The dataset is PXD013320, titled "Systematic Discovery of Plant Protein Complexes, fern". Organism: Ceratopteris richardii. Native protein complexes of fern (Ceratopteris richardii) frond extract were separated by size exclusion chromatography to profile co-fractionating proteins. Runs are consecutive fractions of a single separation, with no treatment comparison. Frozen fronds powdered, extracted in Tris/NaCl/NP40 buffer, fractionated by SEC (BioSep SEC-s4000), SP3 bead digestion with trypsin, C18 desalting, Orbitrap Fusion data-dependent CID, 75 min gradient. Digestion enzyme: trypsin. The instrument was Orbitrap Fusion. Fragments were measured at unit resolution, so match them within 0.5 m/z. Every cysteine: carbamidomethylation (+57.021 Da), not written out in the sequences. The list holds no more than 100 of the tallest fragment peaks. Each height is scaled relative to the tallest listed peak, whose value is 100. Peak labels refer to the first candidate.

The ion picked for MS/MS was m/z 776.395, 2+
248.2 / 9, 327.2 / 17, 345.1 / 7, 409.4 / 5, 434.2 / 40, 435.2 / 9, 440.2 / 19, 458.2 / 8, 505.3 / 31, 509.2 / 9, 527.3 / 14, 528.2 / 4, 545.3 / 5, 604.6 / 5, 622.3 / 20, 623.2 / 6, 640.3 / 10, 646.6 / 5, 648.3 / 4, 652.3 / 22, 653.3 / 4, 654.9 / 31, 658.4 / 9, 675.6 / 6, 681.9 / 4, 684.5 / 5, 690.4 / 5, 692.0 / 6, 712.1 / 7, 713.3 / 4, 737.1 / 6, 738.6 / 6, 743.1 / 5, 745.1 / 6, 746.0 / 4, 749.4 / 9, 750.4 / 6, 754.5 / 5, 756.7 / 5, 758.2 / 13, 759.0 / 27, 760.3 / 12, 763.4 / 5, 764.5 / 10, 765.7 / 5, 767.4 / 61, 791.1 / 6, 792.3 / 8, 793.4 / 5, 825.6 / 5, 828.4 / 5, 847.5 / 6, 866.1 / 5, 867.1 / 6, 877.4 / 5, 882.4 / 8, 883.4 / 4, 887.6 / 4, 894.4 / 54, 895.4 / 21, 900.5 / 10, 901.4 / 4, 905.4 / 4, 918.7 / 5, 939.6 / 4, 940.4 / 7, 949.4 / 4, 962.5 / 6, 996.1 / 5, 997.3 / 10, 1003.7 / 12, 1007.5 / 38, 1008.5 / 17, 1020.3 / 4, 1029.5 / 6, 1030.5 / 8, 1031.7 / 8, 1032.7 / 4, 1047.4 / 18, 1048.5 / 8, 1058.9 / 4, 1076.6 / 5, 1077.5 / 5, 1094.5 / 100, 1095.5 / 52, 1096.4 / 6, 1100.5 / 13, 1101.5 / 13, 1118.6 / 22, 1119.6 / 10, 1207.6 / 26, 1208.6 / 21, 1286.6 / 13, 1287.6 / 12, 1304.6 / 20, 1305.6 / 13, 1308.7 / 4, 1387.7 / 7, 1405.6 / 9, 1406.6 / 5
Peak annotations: 248.2: y2 +TK; 434.2: y3 +W; 505.3: y4 +A; 652.3: y5 +F; 894.4: y7 +NQ; 1007.5: y8 +L; 1094.5: y9 +S; 1207.6: y10 +L; 1308.7: y11 +T; 654.9: y11^2; 690.4: y12^2 +A; 345.1: b4; 458.2: b5 +L; 545.3: b6 +S; 658.4: b7 +L; 900.5: b9 +NQ; 1047.4: b10 +F; 1118.6: b11 +A; 1304.6: b12 +W; 1405.6: b13 +T; 763.4: y6-NH3; 877.4: y7-NH3; 1077.5: y9-NH3; 327.2: b4-H2O; 440.2: b5-H2O; 527.3: b6-H2O; 640.3: b7-H2O; 882.4: b9-H2O; 1029.5: b10-H2O; 1030.5: b10-NH3; 1100.5: b11-H2O; 1286.6: b12-H2O; 1387.7: b13-H2O; 767.4: parent-H2O^2; 435.2: y3 iso1; 653.3: y5 iso1; 895.4: y7 iso1; 901.4: b9 iso1; 1008.5: y8 iso1; 1048.5: b10 iso1; 1095.5: y9 iso1; 1119.6: b11 iso1; 1208.6: y10 iso1; 1305.6: b12 iso1; 1406.6: b13 iso1
Candidate: DGATLSLNQFAWTK
Est. probability: 99%
Modifications: none
Molecular formula: C70H106N18O22
Monoisotopic mass: 1550.7729 Da
Matched intensity: 69%
Protein's organism: Ceratopteris richardii
Observed mass: 1550.775 Da
Stretches of unproven order: D1-G2, N8-Q9